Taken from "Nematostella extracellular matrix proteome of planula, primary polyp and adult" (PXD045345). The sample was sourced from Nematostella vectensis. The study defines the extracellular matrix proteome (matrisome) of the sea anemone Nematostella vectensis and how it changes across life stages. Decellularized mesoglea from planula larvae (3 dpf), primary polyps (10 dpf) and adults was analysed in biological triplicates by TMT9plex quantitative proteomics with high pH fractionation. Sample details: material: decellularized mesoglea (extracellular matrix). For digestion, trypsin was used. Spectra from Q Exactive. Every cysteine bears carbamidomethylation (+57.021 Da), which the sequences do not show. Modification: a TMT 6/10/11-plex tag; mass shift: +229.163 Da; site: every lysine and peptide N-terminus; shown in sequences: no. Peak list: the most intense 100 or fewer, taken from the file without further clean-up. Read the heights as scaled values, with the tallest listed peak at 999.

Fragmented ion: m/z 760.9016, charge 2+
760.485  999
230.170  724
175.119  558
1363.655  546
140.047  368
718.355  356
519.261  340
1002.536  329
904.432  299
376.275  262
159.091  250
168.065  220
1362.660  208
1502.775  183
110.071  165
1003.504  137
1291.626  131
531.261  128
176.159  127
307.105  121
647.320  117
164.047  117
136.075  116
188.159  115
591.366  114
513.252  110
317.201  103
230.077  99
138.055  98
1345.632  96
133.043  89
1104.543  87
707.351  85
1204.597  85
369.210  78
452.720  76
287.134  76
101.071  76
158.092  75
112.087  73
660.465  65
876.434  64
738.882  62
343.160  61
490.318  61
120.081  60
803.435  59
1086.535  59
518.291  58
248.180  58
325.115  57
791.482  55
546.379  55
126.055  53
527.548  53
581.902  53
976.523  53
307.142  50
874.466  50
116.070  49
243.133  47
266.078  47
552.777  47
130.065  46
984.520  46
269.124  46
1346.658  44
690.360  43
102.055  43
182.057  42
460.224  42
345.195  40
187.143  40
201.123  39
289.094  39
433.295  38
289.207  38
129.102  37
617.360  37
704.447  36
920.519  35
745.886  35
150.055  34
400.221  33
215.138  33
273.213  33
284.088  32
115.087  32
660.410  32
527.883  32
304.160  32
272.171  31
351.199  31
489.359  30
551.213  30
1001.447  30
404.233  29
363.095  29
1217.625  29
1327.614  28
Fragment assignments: 230.170 (tag ion), 175.119 (y1), 718.355 (b5), 519.261 (b3), 1002.536 (y8), 904.432 (b6), 159.091 (immonium W), 1003.504 (b7), 647.320 (b4), 317.201 (b1), 1104.543 (b8), 1204.597 (y10), 287.134 (y2-NH3), 101.071 (immonium Q), 158.092 (y1-NH3), 112.087 (immonium R-NH3), 876.434 (a6), 803.435 (y6), 1086.535 (b8-H2O), 518.291 (y4), 874.466 (y7), 984.520 (y8-H2O), 1346.658 (b10), 690.360 (a5), 102.055 (immonium E), 289.207 (a1), 617.360 (y5), 400.221 (y3-NH3), 304.160 (y2), 404.233 (b2), 1217.625 (b9)
Likeliest peptide: SSDQAWVTLER, secure, 99%
Mods: only the fixed ones
Chemical formula: C63[13C]4H106N17[15N]O22
Theoretical neutral mass: 1519.7834 Da
Share of listed intensity explained: 40%
Cleavages seen: 10 of 10
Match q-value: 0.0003
Protein: Dynein heavy chain, cytoplasmic (NEMVEDRAFT_v1g241316, A7RXA1)
Location: 2695-2705
Organism: Nematostella vectensis
Precursor neutral mass: 1519.789 Da